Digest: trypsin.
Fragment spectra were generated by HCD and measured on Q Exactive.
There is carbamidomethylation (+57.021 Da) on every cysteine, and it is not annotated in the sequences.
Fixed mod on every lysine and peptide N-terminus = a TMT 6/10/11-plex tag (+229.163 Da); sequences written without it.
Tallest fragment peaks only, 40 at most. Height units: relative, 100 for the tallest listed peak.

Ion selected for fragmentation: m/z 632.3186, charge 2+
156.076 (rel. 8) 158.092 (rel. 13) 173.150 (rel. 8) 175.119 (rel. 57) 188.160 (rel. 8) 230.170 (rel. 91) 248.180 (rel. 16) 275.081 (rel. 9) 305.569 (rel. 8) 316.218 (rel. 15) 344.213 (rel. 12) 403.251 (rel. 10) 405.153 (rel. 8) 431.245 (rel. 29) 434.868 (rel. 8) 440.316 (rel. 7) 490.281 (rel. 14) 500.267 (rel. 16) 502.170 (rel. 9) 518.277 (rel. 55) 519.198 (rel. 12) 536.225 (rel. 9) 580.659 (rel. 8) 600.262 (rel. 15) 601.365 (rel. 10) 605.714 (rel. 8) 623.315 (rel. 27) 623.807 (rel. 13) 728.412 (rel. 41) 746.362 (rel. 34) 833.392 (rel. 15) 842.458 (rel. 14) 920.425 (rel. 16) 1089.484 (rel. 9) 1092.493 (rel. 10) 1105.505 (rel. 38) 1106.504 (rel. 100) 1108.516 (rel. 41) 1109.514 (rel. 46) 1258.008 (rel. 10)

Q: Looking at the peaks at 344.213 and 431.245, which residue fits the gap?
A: The difference is 87.032, which corresponds to serine (S), residue mass 87.032.

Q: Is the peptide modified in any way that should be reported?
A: The answer is no.

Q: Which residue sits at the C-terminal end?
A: The residue is arginine (R).

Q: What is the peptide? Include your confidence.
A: NSSPINCSR
Reliability: 99%

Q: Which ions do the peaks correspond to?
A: 175.119 y1+ | 536.225 y4+ | 746.362 y6+ | 833.392 y7+ | 920.425 y8+ | 344.213 b1+ | 431.245 b2+ | 518.277 b3+ | 728.412 b5+ | 842.458 b6+ | 158.092 y1-NH3+ | 405.153 y3-NH3+ | 519.198 y4-NH3+ | 500.267 b3-H2O+ | 316.218 a1+ | 403.251 a2+ | 490.281 a3+ | 623.315 precursor-H2O++ | 623.807 precursor-NH3++ | 275.081 internal NC | 230.170 whole tag

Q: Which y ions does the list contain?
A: y1, y4, y6, y7 and y8.